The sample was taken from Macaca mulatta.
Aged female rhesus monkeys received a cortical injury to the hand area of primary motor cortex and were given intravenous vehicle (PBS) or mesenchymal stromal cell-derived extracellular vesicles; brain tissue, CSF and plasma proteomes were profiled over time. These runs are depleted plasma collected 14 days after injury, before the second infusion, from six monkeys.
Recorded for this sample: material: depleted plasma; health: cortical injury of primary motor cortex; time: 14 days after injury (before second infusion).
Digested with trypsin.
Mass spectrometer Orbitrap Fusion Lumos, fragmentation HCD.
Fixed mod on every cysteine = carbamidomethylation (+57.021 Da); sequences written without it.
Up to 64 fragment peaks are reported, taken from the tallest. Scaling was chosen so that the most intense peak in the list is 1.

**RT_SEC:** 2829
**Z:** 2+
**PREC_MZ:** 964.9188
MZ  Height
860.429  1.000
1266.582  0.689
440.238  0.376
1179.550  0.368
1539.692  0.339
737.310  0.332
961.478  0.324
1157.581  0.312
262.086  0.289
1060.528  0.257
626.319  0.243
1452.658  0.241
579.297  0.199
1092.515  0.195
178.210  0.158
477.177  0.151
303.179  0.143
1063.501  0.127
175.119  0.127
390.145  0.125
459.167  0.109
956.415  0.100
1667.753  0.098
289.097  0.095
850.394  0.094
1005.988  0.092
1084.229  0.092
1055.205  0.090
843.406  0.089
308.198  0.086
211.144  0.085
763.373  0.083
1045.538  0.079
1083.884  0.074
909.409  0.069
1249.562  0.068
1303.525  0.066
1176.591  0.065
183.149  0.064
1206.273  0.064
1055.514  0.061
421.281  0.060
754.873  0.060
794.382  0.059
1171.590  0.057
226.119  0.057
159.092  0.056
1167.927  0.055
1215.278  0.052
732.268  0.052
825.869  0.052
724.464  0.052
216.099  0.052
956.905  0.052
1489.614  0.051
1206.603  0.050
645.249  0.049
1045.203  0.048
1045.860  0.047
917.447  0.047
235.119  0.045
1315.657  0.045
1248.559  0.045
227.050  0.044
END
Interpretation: TCQSWSSMTPHWHQR (prob. 99%)
Molecular formula: C82H117N27O24S2
Mass error: +1.3 ppm
Intensity explained: 62%
Cleavages seen: 13 of 14
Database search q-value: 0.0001
Fragment ions: 175.119 y1, 303.179 y2, 440.238 y3, 626.319 y4, 763.373 y5, 860.429 y6, 961.478 y7, 1092.515 y8, 1179.550 y9, 1266.582 y10, 1452.658 y11, 1539.692 y12, 1667.753 y13, 262.086 b2, 390.145 b3, 477.177 b4, 1303.525 b11, 1489.614 b12, 843.406 y6-17, 1249.562 y10-17, 825.869 y13-17^2+, 459.167 b4-18, 645.249 b5-18, 216.099 int QS, 235.119 int PH, 289.097 int CQ, 159.092 W immonium